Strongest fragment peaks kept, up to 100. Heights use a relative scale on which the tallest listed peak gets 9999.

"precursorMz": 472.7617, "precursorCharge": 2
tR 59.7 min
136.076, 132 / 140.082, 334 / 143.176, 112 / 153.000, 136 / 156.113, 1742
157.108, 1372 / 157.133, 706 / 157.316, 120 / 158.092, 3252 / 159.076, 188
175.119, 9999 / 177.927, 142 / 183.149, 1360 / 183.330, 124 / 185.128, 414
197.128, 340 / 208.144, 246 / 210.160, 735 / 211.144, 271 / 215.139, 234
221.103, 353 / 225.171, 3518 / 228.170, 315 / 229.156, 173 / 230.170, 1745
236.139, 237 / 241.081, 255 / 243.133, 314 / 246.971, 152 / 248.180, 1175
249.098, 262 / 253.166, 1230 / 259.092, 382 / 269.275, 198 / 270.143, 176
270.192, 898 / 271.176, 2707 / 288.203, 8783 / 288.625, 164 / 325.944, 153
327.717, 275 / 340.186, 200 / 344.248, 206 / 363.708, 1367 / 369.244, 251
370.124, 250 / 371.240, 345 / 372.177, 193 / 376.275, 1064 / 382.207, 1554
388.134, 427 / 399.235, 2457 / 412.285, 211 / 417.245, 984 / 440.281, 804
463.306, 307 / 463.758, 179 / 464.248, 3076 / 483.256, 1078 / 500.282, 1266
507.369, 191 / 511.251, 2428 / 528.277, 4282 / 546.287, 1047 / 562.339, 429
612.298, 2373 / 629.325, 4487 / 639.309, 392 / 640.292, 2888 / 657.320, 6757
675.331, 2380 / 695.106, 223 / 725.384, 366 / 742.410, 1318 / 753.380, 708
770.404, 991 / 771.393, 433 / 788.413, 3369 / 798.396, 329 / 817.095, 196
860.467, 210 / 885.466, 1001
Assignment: [Acetyl]-SLERELR (confident)
PTMs: acetylation on the N-terminus | Formula: C39H69N13O14 | Explained intensity: 61% | Bond coverage: 5 of 6 | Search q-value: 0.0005 | Protein match: Tonsoku-like protein (TONSL, Q96HA7) | Position in protein: 2-8 | Observed mass: 943.509 Da | Residues the ladder does not order: S1-L2
Peak identities:
- 157.108: y1-H2O
- 158.092: y1-NH3
- 175.119: y1
- 215.139: a2
- 243.133: b2
- 270.192: y2-H2O
- 271.176: y2-NH3
- 288.203: y2
- 372.177: b3
- 399.235: y3-H2O
- 417.245: y3
- 463.758: precursor-H2O²⁺
- 464.248: precursor-NH3²⁺
- 500.282: a4
- 511.251: b4-NH3
- 528.277: b4
- 629.325: a5
- 639.309: b5-H2O
- 640.292: b5-NH3
- 657.320: b5
- 742.410: a6
- 753.380: b6-NH3
- 770.404: b6

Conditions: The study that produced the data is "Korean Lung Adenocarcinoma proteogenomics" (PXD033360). The sample derives from Homo sapiens. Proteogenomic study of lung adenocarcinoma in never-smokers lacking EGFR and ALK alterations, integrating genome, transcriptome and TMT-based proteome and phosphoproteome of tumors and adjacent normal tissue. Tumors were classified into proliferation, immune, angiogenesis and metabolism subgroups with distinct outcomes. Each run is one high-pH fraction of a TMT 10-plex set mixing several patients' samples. Conditions of this sample: material: lung tissue; clinical group: never-smoker lung adenocarcinoma without EGFR or ALK alteration; extract: tryptic peptides, high-pH reversed-phase fraction, global proteome; fraction: 6. Protease for the digest: trypsin. Instrument used: Q Exactive. Fragmentation used: HCD.